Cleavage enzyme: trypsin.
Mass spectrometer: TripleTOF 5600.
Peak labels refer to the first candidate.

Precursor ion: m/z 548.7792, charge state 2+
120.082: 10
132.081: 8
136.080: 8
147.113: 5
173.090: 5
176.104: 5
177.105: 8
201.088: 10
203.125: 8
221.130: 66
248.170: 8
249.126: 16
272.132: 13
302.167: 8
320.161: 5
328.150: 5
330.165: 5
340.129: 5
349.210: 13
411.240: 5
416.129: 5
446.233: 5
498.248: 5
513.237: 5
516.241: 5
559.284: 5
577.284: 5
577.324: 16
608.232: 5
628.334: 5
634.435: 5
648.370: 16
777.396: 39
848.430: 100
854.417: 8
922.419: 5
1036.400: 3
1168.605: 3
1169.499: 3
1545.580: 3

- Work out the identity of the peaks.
  y8 (848.43), a2 (221.13), y7 (777.40), y5 (577.32), b2 (249.13), y3 (349.21), Imm-F (120.08), internal-AE (201.09), y1 (147.11), b3 (320.16), internal-LDT (330.17), y4-H2O (446.23), y9++ (498.25)

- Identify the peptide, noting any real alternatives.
  TFAEALDTTK [99%]

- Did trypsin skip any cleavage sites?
  None present.